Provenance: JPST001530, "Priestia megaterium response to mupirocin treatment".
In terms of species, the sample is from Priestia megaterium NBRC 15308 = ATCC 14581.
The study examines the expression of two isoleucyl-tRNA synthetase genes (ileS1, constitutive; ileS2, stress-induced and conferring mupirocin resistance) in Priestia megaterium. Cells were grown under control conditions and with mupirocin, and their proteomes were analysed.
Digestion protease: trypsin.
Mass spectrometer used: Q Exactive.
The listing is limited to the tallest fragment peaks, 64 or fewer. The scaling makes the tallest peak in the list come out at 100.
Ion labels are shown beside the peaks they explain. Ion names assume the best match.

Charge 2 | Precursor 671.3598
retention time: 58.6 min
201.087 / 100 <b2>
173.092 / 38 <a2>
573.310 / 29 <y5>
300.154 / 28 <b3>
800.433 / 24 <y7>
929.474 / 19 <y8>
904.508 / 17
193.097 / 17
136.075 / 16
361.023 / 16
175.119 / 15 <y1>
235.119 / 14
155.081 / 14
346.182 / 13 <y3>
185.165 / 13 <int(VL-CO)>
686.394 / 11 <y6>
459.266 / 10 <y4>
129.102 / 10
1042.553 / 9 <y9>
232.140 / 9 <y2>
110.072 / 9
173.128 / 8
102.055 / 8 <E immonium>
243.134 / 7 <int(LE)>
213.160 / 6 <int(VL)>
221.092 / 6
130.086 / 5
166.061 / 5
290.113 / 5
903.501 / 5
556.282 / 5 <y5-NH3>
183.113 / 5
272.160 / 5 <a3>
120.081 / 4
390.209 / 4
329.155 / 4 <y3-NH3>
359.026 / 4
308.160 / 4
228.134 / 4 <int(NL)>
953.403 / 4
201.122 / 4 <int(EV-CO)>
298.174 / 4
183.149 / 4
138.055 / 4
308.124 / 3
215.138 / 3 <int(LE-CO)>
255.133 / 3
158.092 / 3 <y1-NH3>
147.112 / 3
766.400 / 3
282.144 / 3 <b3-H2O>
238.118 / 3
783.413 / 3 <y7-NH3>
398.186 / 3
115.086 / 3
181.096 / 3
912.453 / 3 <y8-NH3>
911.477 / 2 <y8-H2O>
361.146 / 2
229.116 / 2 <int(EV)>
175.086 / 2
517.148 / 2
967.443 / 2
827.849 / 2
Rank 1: AEVLENLNLNGR
Probability correct: 80%
Lower-ranked matches: AEVLENINLNGR (prob. 15%)
These differ only by I and L, which have the same mass.
Observed mass: 1340.705 Da